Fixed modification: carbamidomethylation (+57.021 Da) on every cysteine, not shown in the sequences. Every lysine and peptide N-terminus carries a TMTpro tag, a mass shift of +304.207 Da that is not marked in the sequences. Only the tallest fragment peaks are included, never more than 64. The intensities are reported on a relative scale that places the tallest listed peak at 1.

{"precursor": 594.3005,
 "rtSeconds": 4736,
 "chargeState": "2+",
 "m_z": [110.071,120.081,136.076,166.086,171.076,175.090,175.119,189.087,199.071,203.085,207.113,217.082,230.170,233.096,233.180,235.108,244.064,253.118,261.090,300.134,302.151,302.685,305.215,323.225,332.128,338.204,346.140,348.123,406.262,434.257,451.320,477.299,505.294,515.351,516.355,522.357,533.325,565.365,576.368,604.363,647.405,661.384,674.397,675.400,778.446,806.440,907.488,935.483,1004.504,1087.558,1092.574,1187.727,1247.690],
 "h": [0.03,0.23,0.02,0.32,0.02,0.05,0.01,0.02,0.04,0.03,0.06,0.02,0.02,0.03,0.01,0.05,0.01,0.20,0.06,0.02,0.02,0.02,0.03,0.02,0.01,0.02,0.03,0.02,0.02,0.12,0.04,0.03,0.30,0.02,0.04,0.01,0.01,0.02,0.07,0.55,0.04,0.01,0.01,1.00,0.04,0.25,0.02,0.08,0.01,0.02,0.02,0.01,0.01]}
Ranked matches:
  EAVAMESF, probability 0.99
PTMs: only the fixed ones
Formula: C46[13C]7H83N9[15N]2O17S
Calculated monoisotopic mass: 1186.5865 Da
Matched intensity: 88%
Backbone bonds with an ion: 7 of 7
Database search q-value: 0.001
Protein: T-complex protein 1 subunit beta (Cct2, Q5XIM9)
Residues: 432-439
Organism: Rattus norvegicus
Measured neutral mass: 1186.586 Da
Peptide ends: one end was not made by the enzyme
Order taken from the database: none
Peak assignments:
166.086,y1 +F
253.118,y2 +S
434.257,b1 +E
505.294,b2 +A
604.363,b3 +V
675.400,b4 +A
806.440,b5 +M
935.483,b6 +E
235.108,y2-H2O
1004.504,b7-H2O
406.262,a1
477.299,a2
576.368,a3
647.405,a4
778.446,a5
907.488,a6
175.090,internal AM-CO
189.087,internal ES-CO
199.071,internal ES-H2O
203.085,internal AM
217.082,internal ES
233.096,internal ME-CO
261.090,internal ME
302.151,internal VAM
332.128,internal AME
348.123,internal MES
120.081,immonium F
305.215,tag ion

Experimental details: The biological source of the sample is Rattus norvegicus. Experimental condition: material: hippocampus; time: young adult (8 weeks old at start); tmt mix: ethanol gavage and water gavage rats; fraction: 12. The sample was digested using trypsin. Run on Q Exactive HF.